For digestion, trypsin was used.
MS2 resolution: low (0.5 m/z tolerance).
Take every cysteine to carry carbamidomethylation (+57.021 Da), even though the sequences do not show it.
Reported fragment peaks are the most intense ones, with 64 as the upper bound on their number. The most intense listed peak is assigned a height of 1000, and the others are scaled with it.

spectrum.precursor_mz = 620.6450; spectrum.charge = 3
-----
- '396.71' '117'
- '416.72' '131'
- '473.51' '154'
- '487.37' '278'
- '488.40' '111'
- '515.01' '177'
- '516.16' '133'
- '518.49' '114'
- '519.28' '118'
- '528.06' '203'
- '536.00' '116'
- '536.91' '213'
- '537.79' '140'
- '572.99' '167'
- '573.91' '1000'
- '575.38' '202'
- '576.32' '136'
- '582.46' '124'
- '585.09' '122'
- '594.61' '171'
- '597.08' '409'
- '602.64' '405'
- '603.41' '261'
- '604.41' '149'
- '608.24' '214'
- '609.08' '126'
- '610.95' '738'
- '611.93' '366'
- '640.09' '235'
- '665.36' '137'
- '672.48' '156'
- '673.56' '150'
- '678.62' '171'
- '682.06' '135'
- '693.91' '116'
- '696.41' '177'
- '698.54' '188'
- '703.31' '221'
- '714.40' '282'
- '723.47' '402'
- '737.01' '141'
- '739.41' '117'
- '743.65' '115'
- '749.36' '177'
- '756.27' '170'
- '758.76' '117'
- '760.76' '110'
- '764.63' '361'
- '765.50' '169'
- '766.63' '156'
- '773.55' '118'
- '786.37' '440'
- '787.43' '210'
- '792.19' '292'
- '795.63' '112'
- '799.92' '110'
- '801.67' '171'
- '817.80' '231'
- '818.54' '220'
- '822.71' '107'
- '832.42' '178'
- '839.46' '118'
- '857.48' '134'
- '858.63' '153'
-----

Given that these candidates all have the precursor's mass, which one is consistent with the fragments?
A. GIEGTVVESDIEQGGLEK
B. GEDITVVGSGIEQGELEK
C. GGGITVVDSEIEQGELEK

Final answer: B, GEDITVVGSGIEQGELEK.

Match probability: 0.99
Peak labels:
ion	m/z
y11(2+)	573.91
y14(2+)	723.47
b7	714.40
y6	703.31
y5	575.38
y7	832.42
b11(2+)	515.01
b17(2+)	857.48